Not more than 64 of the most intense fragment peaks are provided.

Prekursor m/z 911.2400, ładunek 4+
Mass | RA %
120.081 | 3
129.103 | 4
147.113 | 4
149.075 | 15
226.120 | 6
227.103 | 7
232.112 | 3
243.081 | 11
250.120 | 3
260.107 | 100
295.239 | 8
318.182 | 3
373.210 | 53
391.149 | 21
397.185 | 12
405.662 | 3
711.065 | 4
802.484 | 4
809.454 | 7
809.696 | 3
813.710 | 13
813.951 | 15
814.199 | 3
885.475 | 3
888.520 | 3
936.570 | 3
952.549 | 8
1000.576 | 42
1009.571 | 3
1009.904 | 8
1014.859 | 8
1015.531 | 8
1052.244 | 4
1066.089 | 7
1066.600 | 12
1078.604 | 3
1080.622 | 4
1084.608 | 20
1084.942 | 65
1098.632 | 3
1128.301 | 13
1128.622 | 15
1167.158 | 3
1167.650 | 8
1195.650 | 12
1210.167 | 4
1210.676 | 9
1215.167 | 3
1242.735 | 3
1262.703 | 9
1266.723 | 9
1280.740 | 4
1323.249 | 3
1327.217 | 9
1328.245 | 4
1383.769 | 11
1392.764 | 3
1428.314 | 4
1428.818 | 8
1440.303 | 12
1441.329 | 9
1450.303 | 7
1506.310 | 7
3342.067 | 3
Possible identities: {"MQMPQGNPLLLSHTLQELLARDTVQVELIPEK": "90%"}
PTMs: none
Molecular formula: C160H269N43O49S2
Error: -0.3 ppm
Backbone bonds with an ion: 8 of 31
Order not fixed by the main ion series: M1-Q2, P4-Q5, G6-N7, P8-L9, S12-I29, P30-E31
Matched peaks:
- y1, 147.113
- y3, 373.210
- y21++, 1210.167
- y23++, 1323.249
- y25++, 1428.314
- y25+++, 952.549
- y27+++, 1009.571
- y29+++, 1084.608
- y29++++, 813.710
- b2, 260.107
- b3, 391.149
- y1-H2O, 129.103
- b2-NH3, 243.081
- a2, 232.112
- internal-PQGN, 397.185
- y27+++ 13C, 1009.904
- y29+++ 13C, 1084.942
- y21++ 13C, 1210.676
- y25++ 13C, 1428.818

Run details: Taxonomy: Homo sapiens. Cleaved with trypsin. Fragmentation: HCD.